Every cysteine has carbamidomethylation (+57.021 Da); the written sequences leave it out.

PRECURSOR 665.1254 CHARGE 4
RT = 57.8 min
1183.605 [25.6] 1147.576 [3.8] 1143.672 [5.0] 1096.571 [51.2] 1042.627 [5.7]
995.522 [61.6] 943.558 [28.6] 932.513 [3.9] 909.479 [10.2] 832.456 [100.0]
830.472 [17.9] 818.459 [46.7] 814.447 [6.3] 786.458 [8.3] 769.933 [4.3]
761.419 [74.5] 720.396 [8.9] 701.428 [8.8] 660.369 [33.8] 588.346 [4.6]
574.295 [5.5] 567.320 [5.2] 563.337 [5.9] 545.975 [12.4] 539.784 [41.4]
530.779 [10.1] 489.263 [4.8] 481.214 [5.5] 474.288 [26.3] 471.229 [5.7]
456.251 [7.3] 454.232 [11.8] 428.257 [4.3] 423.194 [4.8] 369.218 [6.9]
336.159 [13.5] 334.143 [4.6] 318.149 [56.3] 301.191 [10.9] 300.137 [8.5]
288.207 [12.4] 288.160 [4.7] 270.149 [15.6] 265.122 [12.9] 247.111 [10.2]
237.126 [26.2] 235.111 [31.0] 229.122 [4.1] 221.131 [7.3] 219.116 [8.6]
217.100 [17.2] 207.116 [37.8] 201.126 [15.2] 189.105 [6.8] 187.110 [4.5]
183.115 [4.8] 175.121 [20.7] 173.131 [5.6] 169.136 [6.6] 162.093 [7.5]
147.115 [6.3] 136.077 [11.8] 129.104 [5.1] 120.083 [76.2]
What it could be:
1) VGN[Deamidated]ALPLENIPVGTVIHNIEM[Oxidation]KPGK, probability 60%
2) VGNALPLEN[Deamidated]IPVGTVIHNIEM[Oxidation]KPGK, probability 5%
Positional isomers that this scan does not fully resolve.
Fragment assignments under the best match:
1183.605 [25.6][?] 1147.576 [3.8][?] 1143.672 [5.0][?] 1096.571 [51.2][?] 1042.627 [5.7][?]
995.522 [61.6][?] 943.558 [28.6][?] 932.513 [3.9][?] 909.479 [10.2][b9] 832.456 [100.0][?]
830.472 [17.9][?] 818.459 [46.7][y7] 814.447 [6.3][?] 786.458 [8.3][?] 769.933 [4.3][y14++]
761.419 [74.5][y14-NH3++] 720.396 [8.9][y13++] 701.428 [8.8][?] 660.369 [33.8][?] 588.346 [4.6][?]
574.295 [5.5][?] 567.320 [5.2][?] 563.337 [5.9][?] 545.975 [12.4][y15+++] 539.784 [41.4][?]
530.779 [10.1][?] 489.263 [4.8][?] 481.214 [5.5][?] 474.288 [26.3][?] 471.229 [5.7][?]
456.251 [7.3][b5] 454.232 [11.8][?] 428.257 [4.3][a5] 423.194 [4.8][?] 369.218 [6.9][?]
336.159 [13.5][?] 334.143 [4.6][?] 318.149 [56.3][?] 301.191 [10.9][y3] 300.137 [8.5][?]
288.207 [12.4][?] 288.160 [4.7][?] 270.149 [15.6][?] 265.122 [12.9][?] 247.111 [10.2][?]
237.126 [26.2][?] 235.111 [31.0][?] 229.122 [4.1][?] 221.131 [7.3][?] 219.116 [8.6][?]
217.100 [17.2][?] 207.116 [37.8][?] 201.126 [15.2][?] 189.105 [6.8][?] 187.110 [4.5][y2-NH3]
183.115 [4.8][?] 175.121 [20.7][?] 173.131 [5.6][?] 169.136 [6.6][?] 162.093 [7.5][?]
147.115 [6.3][y1] 136.077 [11.8][?] 129.104 [5.1][a2] 120.083 [76.2][?]

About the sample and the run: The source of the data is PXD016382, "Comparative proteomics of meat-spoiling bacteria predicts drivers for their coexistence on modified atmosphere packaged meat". Conditions of this sample: material: bacterial cells; medium: meat simulation medium; time: exponential growth phase. Enzyme: trypsin. Instrument: Q Exactive HF-X (fragmentation by HCD).